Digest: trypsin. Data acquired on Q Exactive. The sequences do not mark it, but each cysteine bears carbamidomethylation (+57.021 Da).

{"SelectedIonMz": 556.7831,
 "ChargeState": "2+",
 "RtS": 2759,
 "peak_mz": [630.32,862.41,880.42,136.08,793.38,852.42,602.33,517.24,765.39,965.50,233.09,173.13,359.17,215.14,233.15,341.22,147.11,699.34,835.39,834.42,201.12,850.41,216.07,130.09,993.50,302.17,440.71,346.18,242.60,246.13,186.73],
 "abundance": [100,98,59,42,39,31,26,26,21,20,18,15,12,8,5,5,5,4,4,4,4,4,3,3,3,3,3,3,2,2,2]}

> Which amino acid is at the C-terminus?
Threonine, i.e. T.

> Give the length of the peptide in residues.
It has 10 residues.

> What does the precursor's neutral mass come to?
Multiplying (m/z − 1.00728) by 2 gives a neutral mass of 1111.552 Da.

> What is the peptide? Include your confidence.
RSDTGLYSIT
Match confidence: 99%
Runners-up: none in contention

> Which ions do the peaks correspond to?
[(136.08, "Imm-Y"), (173.13, "int. SI-CO"), (201.12, "int. SI"), (215.14, "y2-H2O"), (233.15, "y2"), (302.17, "y3-H2O"), (359.17, "b3"), (440.71, "b8(2+)"), (517.24, "b5"), (602.33, "a6"), (630.32, "b6"), (765.39, "a7"), (793.38, "b7"), (852.42, "a8"), (862.41, "b8-H2O"), (880.42, "b8"), (965.50, "a9"), (993.50, "b9")]

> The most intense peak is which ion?
For m/z 630.32, the assignment is b6: the first 6 residues (RSDTGL), charge 1+.

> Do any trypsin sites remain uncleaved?
1; cleavage was missed after R1.

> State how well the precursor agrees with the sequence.
The theoretical value, m/z 556.7828, yields a relative error of +0.6 ppm.

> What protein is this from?
Titin (Ttn, A2ASS6), residues 17977 to 17986.